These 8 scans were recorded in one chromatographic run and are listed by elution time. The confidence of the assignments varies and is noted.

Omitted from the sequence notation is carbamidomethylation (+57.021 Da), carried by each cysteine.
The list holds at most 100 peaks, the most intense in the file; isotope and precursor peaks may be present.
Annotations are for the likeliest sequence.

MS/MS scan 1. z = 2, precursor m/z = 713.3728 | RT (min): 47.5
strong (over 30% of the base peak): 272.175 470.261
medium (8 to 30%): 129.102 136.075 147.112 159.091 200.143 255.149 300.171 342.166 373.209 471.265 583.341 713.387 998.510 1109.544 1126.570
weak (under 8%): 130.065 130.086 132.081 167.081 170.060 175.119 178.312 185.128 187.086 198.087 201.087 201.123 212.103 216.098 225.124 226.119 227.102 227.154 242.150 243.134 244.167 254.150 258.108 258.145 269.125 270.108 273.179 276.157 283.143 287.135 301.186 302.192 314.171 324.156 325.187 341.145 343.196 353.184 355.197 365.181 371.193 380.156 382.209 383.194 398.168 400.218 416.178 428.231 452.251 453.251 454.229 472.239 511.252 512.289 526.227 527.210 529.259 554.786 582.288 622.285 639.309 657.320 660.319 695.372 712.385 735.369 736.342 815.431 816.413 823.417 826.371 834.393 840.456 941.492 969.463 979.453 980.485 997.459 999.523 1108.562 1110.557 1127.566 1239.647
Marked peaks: no assignments
Top hit: not identified

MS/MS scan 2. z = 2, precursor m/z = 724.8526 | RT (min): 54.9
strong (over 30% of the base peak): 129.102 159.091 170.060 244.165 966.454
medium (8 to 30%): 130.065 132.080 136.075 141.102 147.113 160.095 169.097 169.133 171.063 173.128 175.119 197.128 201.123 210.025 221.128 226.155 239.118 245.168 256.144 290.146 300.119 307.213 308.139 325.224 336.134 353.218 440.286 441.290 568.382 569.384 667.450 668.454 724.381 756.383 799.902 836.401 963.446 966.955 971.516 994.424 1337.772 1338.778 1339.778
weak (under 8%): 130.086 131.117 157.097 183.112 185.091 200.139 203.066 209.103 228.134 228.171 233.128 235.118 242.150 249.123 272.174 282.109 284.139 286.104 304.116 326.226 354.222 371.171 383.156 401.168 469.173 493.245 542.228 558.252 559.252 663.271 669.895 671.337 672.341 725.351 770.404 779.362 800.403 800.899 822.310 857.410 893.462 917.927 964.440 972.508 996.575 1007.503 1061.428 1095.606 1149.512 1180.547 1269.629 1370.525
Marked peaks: no assignments
Top hit: not identified

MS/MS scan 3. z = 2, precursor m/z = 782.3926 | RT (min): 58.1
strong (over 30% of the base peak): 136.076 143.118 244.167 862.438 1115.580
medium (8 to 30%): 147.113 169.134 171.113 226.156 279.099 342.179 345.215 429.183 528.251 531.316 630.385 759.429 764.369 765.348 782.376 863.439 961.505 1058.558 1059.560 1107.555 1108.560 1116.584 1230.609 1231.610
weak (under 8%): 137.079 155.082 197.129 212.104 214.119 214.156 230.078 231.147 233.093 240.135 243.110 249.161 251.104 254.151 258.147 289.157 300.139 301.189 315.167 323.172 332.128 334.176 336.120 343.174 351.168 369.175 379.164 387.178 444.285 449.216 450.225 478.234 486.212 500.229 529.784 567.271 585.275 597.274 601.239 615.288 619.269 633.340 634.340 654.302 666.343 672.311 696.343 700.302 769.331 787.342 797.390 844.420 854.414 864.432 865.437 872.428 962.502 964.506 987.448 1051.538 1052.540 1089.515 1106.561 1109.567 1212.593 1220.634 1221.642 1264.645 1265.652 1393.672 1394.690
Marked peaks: no assignments
Top hit: no reliable match

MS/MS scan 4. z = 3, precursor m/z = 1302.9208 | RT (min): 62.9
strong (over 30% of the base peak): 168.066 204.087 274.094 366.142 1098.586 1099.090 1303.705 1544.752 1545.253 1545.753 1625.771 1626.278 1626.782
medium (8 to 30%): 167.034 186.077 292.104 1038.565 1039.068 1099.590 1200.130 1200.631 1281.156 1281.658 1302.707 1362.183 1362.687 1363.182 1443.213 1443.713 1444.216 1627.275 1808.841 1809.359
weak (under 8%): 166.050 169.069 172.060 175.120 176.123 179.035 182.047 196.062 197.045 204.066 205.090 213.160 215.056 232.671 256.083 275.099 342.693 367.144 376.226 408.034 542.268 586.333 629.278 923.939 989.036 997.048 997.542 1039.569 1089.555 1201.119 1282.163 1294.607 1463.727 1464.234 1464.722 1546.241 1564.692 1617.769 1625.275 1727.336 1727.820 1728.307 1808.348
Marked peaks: no assignments
Top hit: no peptide assigned

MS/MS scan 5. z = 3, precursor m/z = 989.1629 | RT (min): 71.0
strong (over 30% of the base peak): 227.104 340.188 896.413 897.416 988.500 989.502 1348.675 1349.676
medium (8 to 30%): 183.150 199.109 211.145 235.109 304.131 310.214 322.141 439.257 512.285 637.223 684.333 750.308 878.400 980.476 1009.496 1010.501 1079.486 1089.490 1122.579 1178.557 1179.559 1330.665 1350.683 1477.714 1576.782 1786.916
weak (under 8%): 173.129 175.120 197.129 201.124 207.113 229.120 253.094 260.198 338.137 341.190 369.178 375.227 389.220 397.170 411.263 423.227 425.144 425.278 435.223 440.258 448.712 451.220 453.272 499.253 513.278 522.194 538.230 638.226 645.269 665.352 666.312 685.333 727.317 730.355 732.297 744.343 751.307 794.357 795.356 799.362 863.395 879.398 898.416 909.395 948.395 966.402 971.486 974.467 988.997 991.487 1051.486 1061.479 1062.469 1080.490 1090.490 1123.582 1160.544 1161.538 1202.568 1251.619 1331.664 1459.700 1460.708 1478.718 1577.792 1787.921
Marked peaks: no assignments
Top hit: none found

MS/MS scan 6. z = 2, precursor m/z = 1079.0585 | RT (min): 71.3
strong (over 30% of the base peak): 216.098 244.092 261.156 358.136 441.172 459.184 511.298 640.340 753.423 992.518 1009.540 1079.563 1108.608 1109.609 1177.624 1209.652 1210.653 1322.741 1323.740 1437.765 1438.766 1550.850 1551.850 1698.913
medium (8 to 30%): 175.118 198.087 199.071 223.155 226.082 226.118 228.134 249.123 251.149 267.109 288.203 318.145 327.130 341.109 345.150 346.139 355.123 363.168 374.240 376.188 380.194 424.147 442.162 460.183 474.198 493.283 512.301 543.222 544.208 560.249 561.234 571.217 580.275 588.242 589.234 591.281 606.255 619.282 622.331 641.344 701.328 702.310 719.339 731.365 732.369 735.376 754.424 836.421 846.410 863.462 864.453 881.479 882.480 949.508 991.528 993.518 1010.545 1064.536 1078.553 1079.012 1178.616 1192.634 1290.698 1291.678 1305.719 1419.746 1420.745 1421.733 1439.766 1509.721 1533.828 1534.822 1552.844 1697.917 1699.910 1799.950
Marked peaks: no assignments
Top hit: not identified
Seems to contain ions of: NENTFLDLTVQQIEHLNK, charge 2, m/z 1078.56; its peaks: 244.092 b2 | 261.156 y2 | 358.136 b3 | 374.240 y3 | 459.184 b4 | 511.298 y4 | 606.255 b5 | 640.340 y5 | 719.339 b6 | 753.423 y6 | 881.479 y7 | 1009.540 y8 | 1108.608 y9 | 1209.652 y10 | 1322.741 y11 | 1437.765 y12 | 1550.850 y13 | 1697.917 y14

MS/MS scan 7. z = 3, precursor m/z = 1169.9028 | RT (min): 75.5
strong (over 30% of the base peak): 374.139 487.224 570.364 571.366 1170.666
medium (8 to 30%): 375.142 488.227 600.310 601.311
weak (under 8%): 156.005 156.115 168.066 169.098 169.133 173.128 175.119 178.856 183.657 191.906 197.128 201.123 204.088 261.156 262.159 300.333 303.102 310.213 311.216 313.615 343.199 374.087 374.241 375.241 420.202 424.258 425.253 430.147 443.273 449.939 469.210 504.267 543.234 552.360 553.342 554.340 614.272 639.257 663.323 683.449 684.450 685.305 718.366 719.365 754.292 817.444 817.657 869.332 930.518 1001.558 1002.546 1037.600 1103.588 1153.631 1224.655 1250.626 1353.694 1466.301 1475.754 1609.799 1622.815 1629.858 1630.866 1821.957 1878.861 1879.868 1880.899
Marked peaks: no assignments
Top hit: unassigned

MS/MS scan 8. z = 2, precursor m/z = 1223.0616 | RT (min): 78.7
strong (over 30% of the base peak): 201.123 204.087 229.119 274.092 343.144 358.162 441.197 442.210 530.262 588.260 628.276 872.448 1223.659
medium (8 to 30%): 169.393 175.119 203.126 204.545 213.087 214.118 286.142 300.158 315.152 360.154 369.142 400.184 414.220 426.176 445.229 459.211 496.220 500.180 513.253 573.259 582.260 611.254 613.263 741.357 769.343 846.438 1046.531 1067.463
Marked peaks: no assignments
Top hit: unassigned

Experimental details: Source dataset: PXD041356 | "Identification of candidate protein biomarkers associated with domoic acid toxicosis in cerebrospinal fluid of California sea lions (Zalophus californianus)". This sample is of Zalophus californianus origin. Proteomics of cerebrospinal fluid from stranded California sea lions to find candidate biomarkers of domoic acid toxicosis. Animals were grouped as acute toxicosis (n=8), chronic toxicosis (n=19) or no toxicosis (n=13), with 40 post-mortem CSF samples analysed label-free. Conditions of this sample: material: cerebrospinal fluid; setting: stranded animals in rehabilitation, collected post-mortem. The digestion used trypsin. Recorded on Orbitrap Fusion Lumos.